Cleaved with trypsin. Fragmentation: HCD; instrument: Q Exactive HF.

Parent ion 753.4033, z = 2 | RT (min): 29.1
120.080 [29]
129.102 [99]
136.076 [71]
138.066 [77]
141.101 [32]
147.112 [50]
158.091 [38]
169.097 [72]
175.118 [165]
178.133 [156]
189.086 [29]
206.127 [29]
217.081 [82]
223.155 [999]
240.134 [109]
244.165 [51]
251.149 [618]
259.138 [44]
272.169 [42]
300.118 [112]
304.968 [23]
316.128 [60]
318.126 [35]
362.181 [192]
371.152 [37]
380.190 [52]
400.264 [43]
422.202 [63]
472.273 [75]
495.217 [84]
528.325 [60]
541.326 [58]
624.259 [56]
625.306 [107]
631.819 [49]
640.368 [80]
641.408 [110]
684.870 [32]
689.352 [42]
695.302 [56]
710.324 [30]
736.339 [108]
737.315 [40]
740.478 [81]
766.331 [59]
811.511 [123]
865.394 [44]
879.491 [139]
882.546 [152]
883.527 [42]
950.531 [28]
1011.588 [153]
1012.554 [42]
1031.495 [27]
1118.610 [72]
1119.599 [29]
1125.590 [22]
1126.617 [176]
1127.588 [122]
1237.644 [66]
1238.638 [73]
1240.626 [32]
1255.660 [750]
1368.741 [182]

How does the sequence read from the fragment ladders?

Given a precursor m/z of 753.4033 and a charge of 2+, the neutral mass equals 1504.792 Da.

y-ion ladder, read starting at the C-terminus, from H2O plus a proton (19.018):
y1 147.112: +128.094 = K
y2 244.165: +97.053 = P
y3 400.264: +156.099 = R
y4 528.325: +128.061 = Q
y5 641.408: +113.083 = L/I
y6 740.478: +99.070 = V
y7 811.511: +71.033 = A
y8 882.546: +71.035 = A
y9 1011.588: +129.042 = E
y10 1126.617: +115.029 = D
y11 1255.660: +129.043 = E
y12 1368.741: +113.081 = L/I
Interval from the last y ion to the full peptide (MH+): 137.06 = H

b ladder (N-terminus first), start = proton (1.007):
b2 251.149: +250.142 = a gap consistent with H + L/I
b3 380.190: +129.041 = E
b4 495.217: +115.027 = D
b5 624.259: +129.042 = E
b6 695.302: +71.043 = A
b7 766.331: +71.029 = A
b8 865.394: +99.063 = V

This spectrum was matched to HIEDEAAVLQRPK, which has a computed mass of 1504.800 Da. Note that the steps do not separate L from I.

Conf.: 99%
Annotated peaks: 129.102 y1-H2O, 147.112 y1, 223.155 a2, 244.165 y2, 251.149 b2, 362.181 b3-H2O, 380.190 b3, 400.264 y3, 495.217 b4, 528.325 y4, 624.259 b5, 631.819 b11++, 641.408 y5, 684.870 y12++, 695.302 b6, 740.478 y6, 766.331 b7, 811.511 y7, 865.394 b8, 882.546 y8, 1011.588 y9, 1126.617 y10, 1237.644 y11-H2O, 1238.638 y11-NH3, 1255.660 y11, 1368.741 y12
Probably mixed in: SETAPAAPAAPAPVEK (2+, m/z 753.89): 217.081 b2, 318.126 b3, 472.273 y4, 640.368 y6, 879.491 y9, 950.531 y10, 1118.610 y12